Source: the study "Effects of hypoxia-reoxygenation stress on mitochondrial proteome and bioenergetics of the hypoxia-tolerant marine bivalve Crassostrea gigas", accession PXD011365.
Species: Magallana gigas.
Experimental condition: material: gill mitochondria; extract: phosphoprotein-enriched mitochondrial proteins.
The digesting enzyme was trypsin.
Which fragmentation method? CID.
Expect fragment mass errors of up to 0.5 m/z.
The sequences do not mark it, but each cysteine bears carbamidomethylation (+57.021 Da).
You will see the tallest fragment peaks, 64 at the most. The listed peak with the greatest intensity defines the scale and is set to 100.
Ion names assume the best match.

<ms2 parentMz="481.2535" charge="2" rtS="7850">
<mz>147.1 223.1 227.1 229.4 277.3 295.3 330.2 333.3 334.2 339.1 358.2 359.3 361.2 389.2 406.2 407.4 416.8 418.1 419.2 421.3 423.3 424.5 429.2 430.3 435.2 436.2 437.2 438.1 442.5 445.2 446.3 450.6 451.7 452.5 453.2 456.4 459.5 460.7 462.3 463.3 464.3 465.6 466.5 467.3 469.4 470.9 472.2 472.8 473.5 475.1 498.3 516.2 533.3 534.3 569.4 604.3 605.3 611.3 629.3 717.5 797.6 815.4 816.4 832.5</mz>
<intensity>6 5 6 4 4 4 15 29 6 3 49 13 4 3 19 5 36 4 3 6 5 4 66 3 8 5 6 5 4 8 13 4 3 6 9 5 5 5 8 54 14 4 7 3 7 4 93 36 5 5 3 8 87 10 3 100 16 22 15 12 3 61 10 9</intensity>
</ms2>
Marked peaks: y1 = 147.1 | b2-H2O = 227.1 | a3 = 330.2 | y2 = 333.3 | b3 = 358.2 | y7++ = 416.8 | b4 = 429.2 | b4 13C = 430.3 | y3 = 446.3 | precursor-H2O++ = 472.2 | b5-H2O = 498.3 | b5 = 516.2 | y4 = 533.3 | y4 13C = 534.3 | y5 = 604.3 | y5 13C = 605.3 | b6-H2O = 611.3 | b6 = 629.3 | y6 = 717.5 | b7 = 815.4 | b7 13C = 816.4 | y7 = 832.5
Proposed sequence: [Acetyl]-SDLASLWK - very high
Modified residues: acetylation on the N-terminus | Calculated mass: 960.4916 Da | Mass error: +0.8 ppm | Intensity explained: 68% | Backbone bonds with an ion: 7 of 7 | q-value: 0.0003 | Order not fixed by the main ion series: none